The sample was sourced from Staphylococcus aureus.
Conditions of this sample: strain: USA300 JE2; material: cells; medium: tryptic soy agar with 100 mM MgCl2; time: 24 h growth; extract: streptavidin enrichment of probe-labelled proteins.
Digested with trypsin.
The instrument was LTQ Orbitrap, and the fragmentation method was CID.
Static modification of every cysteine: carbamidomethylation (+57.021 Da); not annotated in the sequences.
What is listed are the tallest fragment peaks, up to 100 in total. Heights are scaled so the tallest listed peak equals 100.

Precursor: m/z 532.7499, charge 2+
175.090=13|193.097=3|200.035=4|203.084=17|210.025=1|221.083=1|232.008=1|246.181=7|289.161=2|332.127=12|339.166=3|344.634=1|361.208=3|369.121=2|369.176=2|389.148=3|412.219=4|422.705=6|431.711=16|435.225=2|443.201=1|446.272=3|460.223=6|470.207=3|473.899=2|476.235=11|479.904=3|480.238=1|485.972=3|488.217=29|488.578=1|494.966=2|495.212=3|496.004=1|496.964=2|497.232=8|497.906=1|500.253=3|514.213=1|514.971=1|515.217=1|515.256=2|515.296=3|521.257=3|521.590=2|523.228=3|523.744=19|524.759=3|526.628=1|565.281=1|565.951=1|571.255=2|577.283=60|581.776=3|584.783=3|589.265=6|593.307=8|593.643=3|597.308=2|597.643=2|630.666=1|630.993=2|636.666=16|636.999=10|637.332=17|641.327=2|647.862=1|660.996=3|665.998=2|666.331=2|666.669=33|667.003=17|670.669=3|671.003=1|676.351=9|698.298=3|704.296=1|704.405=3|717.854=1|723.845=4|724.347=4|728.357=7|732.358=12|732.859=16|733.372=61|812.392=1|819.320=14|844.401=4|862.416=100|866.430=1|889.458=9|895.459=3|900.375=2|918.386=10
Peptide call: AMEGVTDDVK, 99%
Modified residues: none; Molecular formula: C43H73N11O18S; Calculated monoisotopic mass: 1063.4856 Da; Matched intensity: 61%; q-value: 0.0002; Cleavage: one end was not made by the enzyme; Residues the ladder does not order: none
Fragment annotation: 246.181 = y2, 361.208 = y3, 476.235 = y4, 577.283 = y5, 676.351 = y6, 733.372 = y7, 862.416 = y8, 431.711 = y8 2+, 497.232 = y9 2+, 203.084 = b2, 332.127 = b3, 389.148 = b4, 488.217 = b5, 589.265 = b6, 704.296 = b7, 819.320 = b8, 918.386 = b9, 844.401 = y8-H2O, 422.705 = y8-H2O 2+, 470.207 = b5-H2O, 571.255 = b6-H2O, 900.375 = b9-H2O, 175.090 = a2, 460.223 = a5, 523.744 = precursor-H2O 2+